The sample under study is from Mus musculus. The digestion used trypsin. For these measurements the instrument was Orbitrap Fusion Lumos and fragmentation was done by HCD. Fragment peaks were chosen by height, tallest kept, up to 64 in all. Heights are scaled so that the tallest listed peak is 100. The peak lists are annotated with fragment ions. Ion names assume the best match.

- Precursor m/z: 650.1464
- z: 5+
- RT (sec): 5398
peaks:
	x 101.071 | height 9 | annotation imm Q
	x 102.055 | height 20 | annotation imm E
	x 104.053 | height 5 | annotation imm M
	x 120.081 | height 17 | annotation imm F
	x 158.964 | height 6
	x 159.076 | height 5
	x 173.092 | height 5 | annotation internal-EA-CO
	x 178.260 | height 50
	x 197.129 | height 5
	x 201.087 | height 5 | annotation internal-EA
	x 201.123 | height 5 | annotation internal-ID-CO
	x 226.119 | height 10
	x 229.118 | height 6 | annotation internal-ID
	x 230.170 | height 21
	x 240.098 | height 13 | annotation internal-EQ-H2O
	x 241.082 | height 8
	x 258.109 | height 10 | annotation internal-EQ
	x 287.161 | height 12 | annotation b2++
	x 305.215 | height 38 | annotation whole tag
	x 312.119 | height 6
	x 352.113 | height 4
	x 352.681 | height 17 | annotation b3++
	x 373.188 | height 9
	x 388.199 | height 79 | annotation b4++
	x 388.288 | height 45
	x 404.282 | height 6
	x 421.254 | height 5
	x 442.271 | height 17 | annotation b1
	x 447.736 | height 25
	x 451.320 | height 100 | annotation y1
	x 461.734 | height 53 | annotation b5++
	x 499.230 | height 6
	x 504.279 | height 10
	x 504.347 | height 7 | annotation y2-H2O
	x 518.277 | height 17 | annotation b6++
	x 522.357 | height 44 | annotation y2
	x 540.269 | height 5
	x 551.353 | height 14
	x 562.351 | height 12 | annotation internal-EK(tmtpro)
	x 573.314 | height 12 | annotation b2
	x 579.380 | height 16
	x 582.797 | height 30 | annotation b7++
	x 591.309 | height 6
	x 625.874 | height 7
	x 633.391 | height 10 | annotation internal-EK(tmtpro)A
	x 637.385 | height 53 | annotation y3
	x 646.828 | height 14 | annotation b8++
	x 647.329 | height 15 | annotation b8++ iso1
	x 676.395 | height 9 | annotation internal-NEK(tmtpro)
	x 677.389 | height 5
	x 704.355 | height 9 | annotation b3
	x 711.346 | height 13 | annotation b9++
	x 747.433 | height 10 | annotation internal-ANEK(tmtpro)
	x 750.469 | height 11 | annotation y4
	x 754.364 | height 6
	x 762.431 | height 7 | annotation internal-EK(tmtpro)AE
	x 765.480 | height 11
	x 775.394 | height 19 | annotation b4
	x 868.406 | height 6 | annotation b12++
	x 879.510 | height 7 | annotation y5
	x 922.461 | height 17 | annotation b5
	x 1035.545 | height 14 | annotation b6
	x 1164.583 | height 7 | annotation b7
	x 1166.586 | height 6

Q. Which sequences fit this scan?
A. (tmtpro)-HMMAFIEQEANEK(tmtpro)AEEIDAK(tmtpro) (confidence 99%)